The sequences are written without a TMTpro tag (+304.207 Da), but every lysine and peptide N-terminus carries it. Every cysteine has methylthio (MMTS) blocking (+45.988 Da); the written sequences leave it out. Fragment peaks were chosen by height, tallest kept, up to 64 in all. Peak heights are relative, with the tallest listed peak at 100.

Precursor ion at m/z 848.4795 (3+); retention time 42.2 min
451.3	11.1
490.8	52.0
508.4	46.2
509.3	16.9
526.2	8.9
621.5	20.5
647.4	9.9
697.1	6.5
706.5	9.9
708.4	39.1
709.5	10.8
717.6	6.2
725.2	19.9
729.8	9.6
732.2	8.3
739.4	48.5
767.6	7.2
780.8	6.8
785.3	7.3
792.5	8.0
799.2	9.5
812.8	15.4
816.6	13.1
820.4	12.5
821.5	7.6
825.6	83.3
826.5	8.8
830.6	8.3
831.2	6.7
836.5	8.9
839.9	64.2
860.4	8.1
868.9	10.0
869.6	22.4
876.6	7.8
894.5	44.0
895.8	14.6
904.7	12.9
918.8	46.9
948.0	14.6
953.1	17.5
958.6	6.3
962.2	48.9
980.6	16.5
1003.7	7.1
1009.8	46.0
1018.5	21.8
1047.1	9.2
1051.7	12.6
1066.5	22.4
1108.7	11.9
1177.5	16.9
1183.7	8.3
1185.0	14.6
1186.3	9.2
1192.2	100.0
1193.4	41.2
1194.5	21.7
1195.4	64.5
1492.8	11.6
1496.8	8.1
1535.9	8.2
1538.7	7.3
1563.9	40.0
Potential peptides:
- GKADAGPSGQGDSVSIGK (prob. 99%)
Calculated monoisotopic mass: 2542.4173 Da; Cleavages seen: 12 of 17; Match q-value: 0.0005; Protein: G protein-regulated inducer of neurite outgrowth 1 (GPRIN1, Q7Z2K8); Protein positions: 557-574; Measured neutral mass: 2542.417 Da
Peak identities: 451.3: y1+, 490.8: b4++, 508.4: y2+, 509.3: y2+ isotope, 526.2: b5++, 621.5: y3+, 708.4: y4+, 709.5: y4+ isotope, 739.4: b10++, 816.6: b12-H2O++, 825.6: b12++, 839.9: y15++, 868.9: b13++, 876.6: y6-H2O+, 894.5: y6+, 918.8: b14++, 953.1: b15-H2O++, 962.2: b15++, 980.6: b4+, 1009.8: y7+, 1018.5: b16++, 1047.1: b17++, 1051.7: b5+, 1066.5: y8+, 1108.7: b6+, 1492.8: y13+, 1563.9: y14+

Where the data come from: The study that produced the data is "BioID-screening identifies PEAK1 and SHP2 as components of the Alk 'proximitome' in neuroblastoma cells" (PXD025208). The biological source of the sample is Homo sapiens. The study used BioID proximity labelling to identify proteins near the receptor tyrosine kinase ALK in neuroblastoma cells. Cells expressing inducible ALK-BirA* fusions were stimulated with ALKAL ligands with or without the ALK inhibitor lorlatinib. Biotinylated proteins were pulled down and quantified by TMT multiplexing. Digestion protease: trypsin. Instrument used: Orbitrap Fusion Lumos. Fragmentation used: CID. Fragment tolerance: 0.5 m/z.